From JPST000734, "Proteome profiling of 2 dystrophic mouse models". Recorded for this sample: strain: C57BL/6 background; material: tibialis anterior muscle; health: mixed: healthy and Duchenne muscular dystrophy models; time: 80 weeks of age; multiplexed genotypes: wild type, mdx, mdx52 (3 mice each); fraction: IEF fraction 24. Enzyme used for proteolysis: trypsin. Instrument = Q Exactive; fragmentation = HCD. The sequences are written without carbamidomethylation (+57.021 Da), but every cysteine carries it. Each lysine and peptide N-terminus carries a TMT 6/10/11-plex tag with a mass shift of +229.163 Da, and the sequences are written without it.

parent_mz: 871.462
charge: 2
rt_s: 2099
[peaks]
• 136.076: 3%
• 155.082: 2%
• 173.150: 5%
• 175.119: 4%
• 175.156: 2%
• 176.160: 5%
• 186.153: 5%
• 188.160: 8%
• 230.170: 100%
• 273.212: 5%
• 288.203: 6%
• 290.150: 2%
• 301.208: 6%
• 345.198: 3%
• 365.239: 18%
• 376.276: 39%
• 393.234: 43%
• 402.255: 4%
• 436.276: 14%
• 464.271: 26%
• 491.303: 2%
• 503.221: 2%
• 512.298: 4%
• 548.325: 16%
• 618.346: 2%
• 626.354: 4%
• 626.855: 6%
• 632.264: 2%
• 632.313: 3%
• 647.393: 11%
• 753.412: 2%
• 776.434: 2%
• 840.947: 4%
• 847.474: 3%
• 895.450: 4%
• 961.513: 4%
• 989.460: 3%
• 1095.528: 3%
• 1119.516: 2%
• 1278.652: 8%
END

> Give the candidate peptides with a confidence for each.
1. YAPGYNAEVGDK 99%

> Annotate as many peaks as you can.
136.076 (Y immonium), 155.082 (internal PG), 230.170 (intact tag), 365.239 (a1), 376.276 (y1), 393.234 (b1), 436.276 (a2), 464.271 (b2), 491.303 (y2), 548.325 (y3), 618.346 (b4), 632.264 (internal PGYNAE), 647.393 (y4), 776.434 (y5), 847.474 (y6), 895.450 (b6), 961.513 (y7), 1095.528 (b8), 1278.652 (y10)

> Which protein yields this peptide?
NADH dehydrogenase [ubiquinone] 1 alpha subcomplex subunit 10, mitochondrial (Ndufa10, Q99LC3), residues 339 to 350.

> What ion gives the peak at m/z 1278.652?
It is y10 at m/z 1278.652: the last 10 residues (PGYNAEVGDK), charge 1+.

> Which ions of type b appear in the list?
b1, b2, b4, b6 and b8.